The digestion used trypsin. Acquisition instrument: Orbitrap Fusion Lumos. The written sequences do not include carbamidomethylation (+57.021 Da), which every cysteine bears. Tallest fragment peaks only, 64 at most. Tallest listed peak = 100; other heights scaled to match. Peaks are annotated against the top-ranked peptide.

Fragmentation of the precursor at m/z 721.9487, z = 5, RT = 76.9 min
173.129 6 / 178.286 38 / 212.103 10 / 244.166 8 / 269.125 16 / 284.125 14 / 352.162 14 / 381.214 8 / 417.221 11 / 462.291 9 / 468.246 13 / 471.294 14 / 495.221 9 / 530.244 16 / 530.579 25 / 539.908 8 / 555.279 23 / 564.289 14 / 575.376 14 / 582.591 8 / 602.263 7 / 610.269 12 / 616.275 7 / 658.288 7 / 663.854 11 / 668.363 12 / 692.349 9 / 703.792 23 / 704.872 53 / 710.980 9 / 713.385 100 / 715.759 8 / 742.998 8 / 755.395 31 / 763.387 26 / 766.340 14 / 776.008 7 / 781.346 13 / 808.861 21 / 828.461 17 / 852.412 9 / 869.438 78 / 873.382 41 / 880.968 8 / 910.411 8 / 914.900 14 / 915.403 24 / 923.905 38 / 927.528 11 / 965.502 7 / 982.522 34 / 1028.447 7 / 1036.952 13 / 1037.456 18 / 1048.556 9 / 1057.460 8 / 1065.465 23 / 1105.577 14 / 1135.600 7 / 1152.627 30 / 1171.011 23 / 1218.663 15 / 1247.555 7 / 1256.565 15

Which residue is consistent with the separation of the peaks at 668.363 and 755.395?
The gap amounts to 87.032; the matching residue is serine (S) at residue mass 87.032.

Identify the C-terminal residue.
Lysine, written K.

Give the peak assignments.
381.214 (y3 +YAK), 468.246 (y4 +S), 555.279 (y5 +S), 668.363 (y6 +L), 755.395 (y7 +S), 869.438 (y8 +N), 982.522 (y9 +I), 1152.627 (y11 +GL), 352.162 (b3 +DVH), 602.263 (b5 +YS), 703.792 (b11++), 808.861 (b13++ +PI), 873.382 (b14++ +E), 582.591 (b14+++), 923.905 (b15++ +T), 616.275 (b15+++), 1036.952 (b17++ +PE), 1065.465 (b18++ +G), 742.998 (b19+++ +P), 1171.011 (b20++ +N), 852.412 (y8-NH3), 965.502 (y9-NH3), 1135.600 (y11-NH3), 914.900 (b15-H2O++), 1028.447 (b17-NH3++), 1247.555 (b22-NH3++), 212.103 (PN internal), 269.125 (GPN internal), 284.125 (PEG internal), 495.221 (PEGPN internal), 915.403 (b15-H2O++ 13C), 1037.456 (b17++ 13C)

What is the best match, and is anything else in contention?
DVHYSHYGRMCPIETPEGPNIGLINSLSSYAK [0.99]